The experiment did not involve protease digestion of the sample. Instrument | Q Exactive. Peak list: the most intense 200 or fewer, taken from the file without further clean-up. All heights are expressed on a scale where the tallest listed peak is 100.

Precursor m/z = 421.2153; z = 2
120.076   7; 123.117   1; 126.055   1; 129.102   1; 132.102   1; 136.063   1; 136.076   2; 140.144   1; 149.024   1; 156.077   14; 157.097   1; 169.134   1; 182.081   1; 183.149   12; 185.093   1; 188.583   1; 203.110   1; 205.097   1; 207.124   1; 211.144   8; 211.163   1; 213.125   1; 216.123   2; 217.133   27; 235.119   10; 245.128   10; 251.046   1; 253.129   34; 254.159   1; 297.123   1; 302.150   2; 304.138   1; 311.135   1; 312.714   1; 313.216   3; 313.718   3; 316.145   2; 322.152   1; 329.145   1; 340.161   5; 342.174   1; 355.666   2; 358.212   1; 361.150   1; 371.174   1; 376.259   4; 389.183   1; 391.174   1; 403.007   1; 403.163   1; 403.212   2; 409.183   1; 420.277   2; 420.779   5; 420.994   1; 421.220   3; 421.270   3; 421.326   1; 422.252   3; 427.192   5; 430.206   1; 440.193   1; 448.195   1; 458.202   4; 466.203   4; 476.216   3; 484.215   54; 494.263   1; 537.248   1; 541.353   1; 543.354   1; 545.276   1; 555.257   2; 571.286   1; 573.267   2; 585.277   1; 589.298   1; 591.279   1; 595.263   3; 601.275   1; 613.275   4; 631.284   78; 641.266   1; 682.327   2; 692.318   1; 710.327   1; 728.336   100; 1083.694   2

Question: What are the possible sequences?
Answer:
1. LPFGSSPH (almost certain, 99%)

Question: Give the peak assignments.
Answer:
| m/z | ion |
|---|---|
| 156.077 | y1 |
| 253.129 | y2 |
| 340.161 | y3 |
| 427.192 | y4 |
| 484.215 | y5 |
| 631.284 | y6 |
| 316.145 | y6^2 |
| 728.336 | y7 |
| 211.144 | b2 |
| 358.212 | b3 |
| 589.298 | b6 |
| 235.119 | y2-18 |
| 322.152 | y3-18 |
| 409.183 | y4-18 |
| 205.097 | y4-18^2 |
| 466.203 | y5-18 |
| 613.275 | y6-18 |
| 710.327 | y7-18 |
| 355.666 | y7-18^2 |
| 571.286 | b6-18 |
| 183.149 | a2 |
| 157.097 | int(SP-28) |
| 185.093 | int(SP) |
| 217.133 | int(PF-28) |
| 245.128 | int(PF) |
| 302.150 | int(PFG) |
| 329.145 | int(GSSP) |
| 389.183 | int(PFGS) |
| 476.216 | int(PFGSS) |
| 573.267 | int(PFGSSP) |

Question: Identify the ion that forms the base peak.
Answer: At m/z 728.336: y7, corresponding to the last 7 residues (PFGSSPH), charge 1+.